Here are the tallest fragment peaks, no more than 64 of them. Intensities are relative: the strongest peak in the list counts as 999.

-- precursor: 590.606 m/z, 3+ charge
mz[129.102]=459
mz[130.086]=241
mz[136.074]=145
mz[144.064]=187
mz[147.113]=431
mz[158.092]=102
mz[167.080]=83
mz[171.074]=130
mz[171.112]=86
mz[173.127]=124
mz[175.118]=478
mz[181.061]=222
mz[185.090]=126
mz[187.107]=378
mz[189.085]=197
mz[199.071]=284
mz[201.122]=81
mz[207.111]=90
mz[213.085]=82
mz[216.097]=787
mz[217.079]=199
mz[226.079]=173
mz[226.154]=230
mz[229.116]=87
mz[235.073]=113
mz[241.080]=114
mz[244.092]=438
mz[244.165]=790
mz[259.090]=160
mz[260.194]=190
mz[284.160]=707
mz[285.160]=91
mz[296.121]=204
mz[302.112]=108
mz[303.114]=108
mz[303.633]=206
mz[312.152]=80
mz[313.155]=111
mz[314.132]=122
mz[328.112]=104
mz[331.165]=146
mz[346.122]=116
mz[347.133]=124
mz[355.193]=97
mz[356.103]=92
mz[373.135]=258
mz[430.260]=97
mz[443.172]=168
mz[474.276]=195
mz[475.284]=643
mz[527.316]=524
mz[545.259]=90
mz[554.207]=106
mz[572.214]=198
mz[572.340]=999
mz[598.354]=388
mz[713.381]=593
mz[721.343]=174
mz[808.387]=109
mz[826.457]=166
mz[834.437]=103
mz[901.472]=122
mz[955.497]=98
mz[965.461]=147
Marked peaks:
m/z 129.10: y1-H2O
m/z 130.09: y1-NH3
m/z 147.11: y1
m/z 216.10: a2
m/z 226.08: b2-H2O
m/z 226.15: y2-H2O
m/z 244.09: b2
m/z 244.17: y2
m/z 296.12: internal EPS-H2O
m/z 314.13: internal EPS
m/z 328.11: internal SEE-H2O
m/z 346.12: internal SEE
m/z 356.10: b3-NH3
m/z 373.14: b3
m/z 430.26: y3
m/z 527.32: y4
m/z 598.35: y5
m/z 713.38: y6
m/z 826.46: y7
m/z 955.50: y8
Proposed sequence: NEEPSEEEIDAPK[Carboxymethyl]PK
How sure: 75%
Lower-ranked matches: none in contention
Neutral mass: 1768.796 Da

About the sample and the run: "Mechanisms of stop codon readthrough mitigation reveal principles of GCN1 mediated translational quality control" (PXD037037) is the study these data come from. Species listed for the study: Caenorhabditis elegans and Homo sapiens. Peptides were produced with trypsin as the protease. The fragmentation method was HCD, and the measurements were made on Q Exactive HF.